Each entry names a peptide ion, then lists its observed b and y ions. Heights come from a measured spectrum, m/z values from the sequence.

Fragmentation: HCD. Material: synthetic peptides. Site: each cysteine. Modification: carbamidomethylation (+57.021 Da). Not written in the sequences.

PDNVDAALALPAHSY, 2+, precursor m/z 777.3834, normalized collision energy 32
182.081|0.010 (y1)
213.087|0.250 (b2)
269.113|0.020 (y2)
327.130|0.680 (b3)
406.172|0.350 (y3)
426.198|0.250 (b4)
477.209|0.050 (y4)
541.225|0.240 (b5)
574.262|1.000 (y5)
612.262|0.090 (b6)
643.330|0.020 (b13^2)
683.299|0.110 (b7)
686.846|0.010 (b14^2)
687.346|0.210 (y6)
758.383|0.140 (y7)
796.384|0.060 (b8)
867.421|0.090 (b9)
871.467|0.110 (y8)
942.504|0.110 (y9)
980.505|0.030 (b10)
1013.541|0.090 (y10)
1128.568|0.160 (y11)
1148.595|0.010 (b12)
1227.637|0.030 (y12)
1341.680|0.020 (y13)
1456.707|0.020 (y14)

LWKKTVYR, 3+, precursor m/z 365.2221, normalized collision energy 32
175.119|0.390 (y1)
300.171|0.030 (b2)
333.700|0.030 (y5^2)
338.182|0.250 (y2)
397.748|0.120 (y6^2)
437.251|0.240 (y3)
490.787|0.080 (y7^2)
538.298|0.710 (y4)
666.393|1.000 (y5)
794.488|0.230 (y6)

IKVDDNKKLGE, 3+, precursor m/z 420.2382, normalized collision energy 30
148.060|0.140 (y1)
205.082|0.170 (y2)
242.186|0.100 (b2)
318.166|0.060 (y3)
341.255|0.030 (b3)
344.703|0.430 (y6^2)
402.217|0.230 (y7^2)
407.227|0.030 (b7^2)
446.261|0.200 (y4)
456.282|0.030 (b4)
459.730|0.330 (y8^2)
471.274|0.170 (b8^2)
509.264|0.870 (y9^2)
571.309|0.090 (b5)
573.312|1.000 (y10^2)
688.399|0.090 (y6)
803.426|0.090 (y7)
813.446|0.060 (b7)
918.453|0.180 (y8)
1017.521|0.070 (y9)

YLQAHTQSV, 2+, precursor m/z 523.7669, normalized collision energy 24
118.086|0.090 (y1)
205.118|0.400 (y2)
277.155|0.490 (b2)
333.177|0.020 (y3)
385.693|0.070 (y7^2)
405.213|0.110 (b3)
421.711|0.070 (b7^2)
434.225|0.050 (y4)
442.235|0.080 (y8^2)
465.227|0.260 (b8^2)
476.250|0.020 (b4)
571.283|0.080 (y5)
613.309|0.060 (b5)
642.321|0.270 (y6)
714.357|0.050 (b6)
770.379|1.000 (y7)
842.416|0.380 (b7)
883.463|0.150 (y8)
929.448|0.160 (b8)

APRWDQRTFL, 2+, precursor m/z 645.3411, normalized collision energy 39
132.102|0.300 (y1)
169.097|0.110 (b2)
279.170|0.090 (y2)
325.198|0.190 (b3)
455.736|0.160 (b7^2)
506.260|0.050 (b8^2)
511.278|0.060 (b4)
536.319|0.050 (y4)
561.296|0.050 (y8^2)
579.794|0.060 (b9^2)
609.823|0.050 (y9^2)
626.305|1.000 (b5)
664.378|0.750 (y5)
754.363|0.110 (b6)
779.405|0.140 (y6)
965.484|0.290 (y7)

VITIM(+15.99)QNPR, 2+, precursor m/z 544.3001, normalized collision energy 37
175.119|0.109 (y1)
213.160|0.696 (b2)
272.172|0.435 (y2)
314.207|0.261 (b3)
331.158|0.130 (y5^2)
386.215|0.196 (y3)
387.700|0.109 (y6^2)
514.273|0.543 (y4)
661.309|1.000 (y5)
774.393|0.304 (y6)
875.440|0.891 (y7)
988.524|0.043 (y8)

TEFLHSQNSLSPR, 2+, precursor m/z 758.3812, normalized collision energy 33
175.119|0.060 (y1)
231.098|0.710 (b2)
272.172|0.160 (y2)
359.204|0.140 (y3)
378.166|0.530 (b3)
472.288|0.050 (y4)
491.250|0.050 (b4)
513.260|0.680 (y9^2)
559.320|0.090 (y5)
569.802|0.130 (y10^2)
628.309|0.130 (b5)
643.336|0.240 (y11^2)
673.363|0.160 (y6)
707.857|0.040 (y12^2)
715.341|0.060 (b6)
801.421|0.250 (y7)
843.400|0.020 (b7)
888.453|1.000 (y8)
957.442|0.020 (b8)
1025.512|0.690 (y9)
1044.474|0.020 (b9)
1138.596|0.150 (y10)
1244.591|0.020 (b11)
1285.665|0.070 (y11)

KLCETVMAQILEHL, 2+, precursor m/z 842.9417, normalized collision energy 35
132.102|0.040 (y1)
242.186|0.100 (b2)
269.161|1.000 (y2)
398.203|0.230 (y3)
402.217|0.060 (b3)
431.712|0.020 (b7^2)
467.230|0.050 (b8^2)
511.287|0.180 (y4)
527.292|0.020 (y9^2)
531.260|0.120 (b4)
587.802|0.030 (b10^2)
624.372|0.100 (y5)
632.307|0.060 (b5)
644.344|0.030 (b11^2)
731.376|0.120 (b6)
752.430|0.050 (y6)
777.394|0.090 (b13^2)
823.467|0.120 (y7)
862.416|0.120 (b7)
933.453|0.130 (b8)
954.508|0.170 (y8)
1053.576|0.080 (y9)
1061.512|0.230 (b9)
1154.624|0.100 (y10)
1174.596|0.100 (b10)
1283.666|0.050 (y11)
1287.680|0.040 (b11)
1416.723|0.060 (b12)
1443.697|0.130 (y12)